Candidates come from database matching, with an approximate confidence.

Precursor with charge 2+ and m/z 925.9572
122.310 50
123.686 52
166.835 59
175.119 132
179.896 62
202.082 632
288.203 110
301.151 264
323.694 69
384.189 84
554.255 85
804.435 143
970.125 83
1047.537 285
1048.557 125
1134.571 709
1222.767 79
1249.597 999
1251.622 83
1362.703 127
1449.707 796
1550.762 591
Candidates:
1) SNVTSIDSGWMTGQVLR (0.99)
PTMs: none
Error: +0.3 ppm
Matched intensity: 84%
Observed mass: 1849.900 Da
Specificity: one end was not made by the enzyme
Stretches of unproven order: S1-N2, S5-I6, G9-W10, M11-V15
Peak assignments: {"y1": 175.119, "y2": 288.203, "y7": 804.435, "y9": 1047.537, "y10": 1134.571, "y11": 1249.597, "y13": 1449.707, "y14": 1550.762, "b2": 202.082, "b3": 301.151, "b4-H2O": 384.189}

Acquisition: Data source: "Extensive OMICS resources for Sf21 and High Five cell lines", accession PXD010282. The study covers Spodoptera frugiperda and Trichoplusia ni. Protease used: trypsin. Note that fragments of known charge are reported as if singly charged.